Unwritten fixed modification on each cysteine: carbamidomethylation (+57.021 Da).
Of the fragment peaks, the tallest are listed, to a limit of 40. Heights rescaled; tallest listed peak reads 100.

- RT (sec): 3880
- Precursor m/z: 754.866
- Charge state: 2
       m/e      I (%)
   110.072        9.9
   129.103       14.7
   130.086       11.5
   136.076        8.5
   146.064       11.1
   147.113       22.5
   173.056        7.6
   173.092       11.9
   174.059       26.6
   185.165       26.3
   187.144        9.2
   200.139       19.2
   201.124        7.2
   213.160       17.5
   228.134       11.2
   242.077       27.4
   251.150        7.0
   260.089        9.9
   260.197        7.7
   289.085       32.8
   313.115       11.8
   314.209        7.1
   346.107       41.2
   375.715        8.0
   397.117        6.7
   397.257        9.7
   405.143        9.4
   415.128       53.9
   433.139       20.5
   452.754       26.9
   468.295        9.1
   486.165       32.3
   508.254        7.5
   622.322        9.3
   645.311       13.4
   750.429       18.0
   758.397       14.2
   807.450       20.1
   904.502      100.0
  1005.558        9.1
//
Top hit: [+42.0106]-MDGSATPGPGQAHLK
Reliability: high
Molecular formula: C63H101N19O22S | Share of listed intensity explained: 78% | Bonds covered: 12 of 14 | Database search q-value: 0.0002 | Protein: DNA-directed RNA polymerases I, II, and III subunit RPABC4 (rpb-12, Q9U3I0) | Species: Caenorhabditis elegans
Annotation: imm(H) at 110.072, y1-18 at 129.103, y1-17 at 130.086, a1 at 146.064, y1 at 147.113, DG internal at 173.056, AT internal at 173.092, b1 at 174.059, DGS-18 internal at 242.077, HL internal at 251.150, DGS internal at 260.089, y2 at 260.197, b2 at 289.085, b3 at 346.107, y7(2+) at 375.715, y3 at 397.257, a4 at 405.143, b4-18 at 415.128, b4 at 433.139, y9(2+) at 452.754, y4 at 468.295, b5-18 at 486.165, PGPGQA internal at 508.254, y7 at 750.429, y8 at 807.450, y9 at 904.502, y10 at 1005.558

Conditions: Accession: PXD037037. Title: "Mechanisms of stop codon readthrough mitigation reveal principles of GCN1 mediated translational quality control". The study's record names Caenorhabditis elegans and Homo sapiens. The proteins were cleaved with trypsin. The fragmentation method was HCD, and the measurements were made on Q Exactive HF.